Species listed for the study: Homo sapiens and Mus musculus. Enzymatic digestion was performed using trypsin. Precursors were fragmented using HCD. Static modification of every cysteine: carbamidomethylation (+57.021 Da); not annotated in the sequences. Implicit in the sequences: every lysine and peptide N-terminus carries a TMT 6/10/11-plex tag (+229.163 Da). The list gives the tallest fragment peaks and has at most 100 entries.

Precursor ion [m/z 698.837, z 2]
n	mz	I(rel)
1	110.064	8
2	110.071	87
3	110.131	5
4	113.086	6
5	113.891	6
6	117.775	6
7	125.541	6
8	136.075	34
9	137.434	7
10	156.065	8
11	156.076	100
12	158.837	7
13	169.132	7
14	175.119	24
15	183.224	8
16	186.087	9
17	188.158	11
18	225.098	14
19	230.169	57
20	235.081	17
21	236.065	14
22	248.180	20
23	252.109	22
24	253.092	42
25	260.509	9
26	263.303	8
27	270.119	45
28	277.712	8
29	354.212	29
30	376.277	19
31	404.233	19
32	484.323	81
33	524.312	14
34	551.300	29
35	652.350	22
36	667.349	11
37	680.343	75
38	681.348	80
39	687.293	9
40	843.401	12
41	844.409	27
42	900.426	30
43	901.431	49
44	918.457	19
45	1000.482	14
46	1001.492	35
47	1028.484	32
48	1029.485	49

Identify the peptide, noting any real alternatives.
SSFEYGQVNH
Reliability: high, 99%

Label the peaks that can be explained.
imm H	110.071
imm Y	136.075
y1	156.076
int(GQ)	186.087
tag ion	230.169
y2-18	252.109
y2-17	253.092
y2	270.119
b2	404.233
b3	551.300
a4	652.350
b4	680.343
b5	843.401
b6	900.426
b7	1028.484

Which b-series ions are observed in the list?
b2, b3, b4, b5, b6 and b7.

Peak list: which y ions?
y1 and y2.

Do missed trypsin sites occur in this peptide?
None were missed.